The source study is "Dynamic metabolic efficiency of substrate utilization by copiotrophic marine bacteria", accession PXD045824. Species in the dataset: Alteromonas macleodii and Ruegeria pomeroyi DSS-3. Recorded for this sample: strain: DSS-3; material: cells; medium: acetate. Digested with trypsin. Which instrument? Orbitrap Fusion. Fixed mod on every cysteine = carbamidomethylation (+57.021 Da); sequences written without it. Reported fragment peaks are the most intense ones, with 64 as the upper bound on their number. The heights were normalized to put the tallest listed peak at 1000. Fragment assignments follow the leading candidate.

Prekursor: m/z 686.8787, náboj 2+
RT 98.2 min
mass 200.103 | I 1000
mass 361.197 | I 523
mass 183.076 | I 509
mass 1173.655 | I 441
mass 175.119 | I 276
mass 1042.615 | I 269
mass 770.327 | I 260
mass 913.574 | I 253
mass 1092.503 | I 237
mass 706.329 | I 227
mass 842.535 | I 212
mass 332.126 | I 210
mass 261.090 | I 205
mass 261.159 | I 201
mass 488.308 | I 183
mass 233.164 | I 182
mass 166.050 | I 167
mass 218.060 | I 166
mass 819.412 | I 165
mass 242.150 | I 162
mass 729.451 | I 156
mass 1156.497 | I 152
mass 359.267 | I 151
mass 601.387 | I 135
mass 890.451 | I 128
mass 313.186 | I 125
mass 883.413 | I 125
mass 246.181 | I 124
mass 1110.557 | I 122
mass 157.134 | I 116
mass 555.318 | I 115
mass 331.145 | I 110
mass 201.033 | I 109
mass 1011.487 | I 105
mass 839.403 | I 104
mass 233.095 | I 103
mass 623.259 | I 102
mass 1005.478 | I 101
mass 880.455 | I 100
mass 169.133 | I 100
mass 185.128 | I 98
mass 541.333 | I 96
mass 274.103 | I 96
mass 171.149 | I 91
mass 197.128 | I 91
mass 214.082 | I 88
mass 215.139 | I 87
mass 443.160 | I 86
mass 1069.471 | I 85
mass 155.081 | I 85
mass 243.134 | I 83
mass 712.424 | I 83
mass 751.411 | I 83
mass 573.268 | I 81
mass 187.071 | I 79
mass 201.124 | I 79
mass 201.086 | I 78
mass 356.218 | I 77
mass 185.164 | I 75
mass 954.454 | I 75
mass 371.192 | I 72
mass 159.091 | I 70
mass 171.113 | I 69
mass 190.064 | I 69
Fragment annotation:
ion	m/z
b2-NH3	183.076
b2	200.103
y2	246.181
ALQ internal	313.186
b3	331.145
MEA internal	332.126
IEL internal	356.218
y3	359.267
QIE internal	371.192
b4-NH3	443.160
y4	488.308
y5	601.387
y6-NH3	712.424
y6	729.451
y7	842.535
y8	913.574
y9	1042.615
b10-NH3	1110.557
y10	1173.655
Proposed peptides: {"AQMEALQIELVK": 0.99}
Modifications: none | Chemical formula: C60H105N15O19S | Theoretical neutral mass: 1371.7432 Da | Matched intensity: 42% | Neutral mass: 1371.743 Da | Stretches of unproven order: A1-Q2, V11-K12